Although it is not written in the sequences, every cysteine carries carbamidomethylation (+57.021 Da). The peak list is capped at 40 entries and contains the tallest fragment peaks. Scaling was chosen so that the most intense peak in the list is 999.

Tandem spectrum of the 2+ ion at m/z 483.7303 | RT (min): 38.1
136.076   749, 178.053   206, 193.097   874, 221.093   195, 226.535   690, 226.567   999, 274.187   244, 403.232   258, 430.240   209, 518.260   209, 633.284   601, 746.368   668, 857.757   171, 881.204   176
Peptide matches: {"GYLDDEVR": "almost certain, 99%"}
Share of listed intensity explained: 61%
Bonds covered: 5 of 7
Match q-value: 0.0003
Protein: Polymerase/histidinol phosphatase N-terminal domain-containing protein (Ferpe_0423, H9UAM0)
Protein positions: 628-635
Residues the ladder does not order: G1-Y2, V7-R8
Assignments:
136.076	Imm-Y
193.097	a2
221.093	b2
274.187	y2
403.232	y3
518.260	y4
633.284	y5
746.368	y6

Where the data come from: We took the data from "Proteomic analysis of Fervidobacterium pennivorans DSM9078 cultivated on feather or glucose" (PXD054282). Source organism: Fervidobacterium pennivorans DSM 9078. The sample: strain: DSM 9078; genome: CP003260. Cleaved with trypsin. Analysis was carried out on Orbitrap Exploris 480.